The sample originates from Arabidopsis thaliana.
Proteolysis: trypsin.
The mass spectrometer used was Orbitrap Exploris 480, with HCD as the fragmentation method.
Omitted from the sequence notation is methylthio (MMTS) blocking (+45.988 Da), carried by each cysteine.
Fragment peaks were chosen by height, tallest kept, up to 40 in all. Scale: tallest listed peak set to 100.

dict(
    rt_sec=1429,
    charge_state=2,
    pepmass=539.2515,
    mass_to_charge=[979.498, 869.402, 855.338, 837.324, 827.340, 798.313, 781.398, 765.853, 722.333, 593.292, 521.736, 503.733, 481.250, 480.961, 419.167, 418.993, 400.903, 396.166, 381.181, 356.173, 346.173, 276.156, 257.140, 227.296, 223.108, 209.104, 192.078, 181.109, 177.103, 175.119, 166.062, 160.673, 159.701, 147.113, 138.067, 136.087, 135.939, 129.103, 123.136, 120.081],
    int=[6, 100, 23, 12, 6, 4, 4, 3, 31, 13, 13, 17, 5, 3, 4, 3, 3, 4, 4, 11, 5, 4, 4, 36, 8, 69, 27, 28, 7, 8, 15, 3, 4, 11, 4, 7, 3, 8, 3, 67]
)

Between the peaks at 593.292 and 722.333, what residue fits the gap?
The spacing comes out at 129.041. That corresponds to glutamate (E), residue mass 129.043.

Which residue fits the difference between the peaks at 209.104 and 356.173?
Measured gap 147.069 versus residue mass 147.068: a match to phenylalanine (F).

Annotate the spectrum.
120.081 -> F immonium | 175.119 -> y_1+ | 181.109 -> a_2+ | 209.104 -> b_2+ | 346.173 -> y_3-NH3+ | 356.173 -> b_3+ | 503.733 -> y_8++ | 593.292 -> y_5+ | 722.333 -> y_6+ | 869.402 -> y_7+

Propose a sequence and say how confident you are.
1. AHFETESTR [very strong]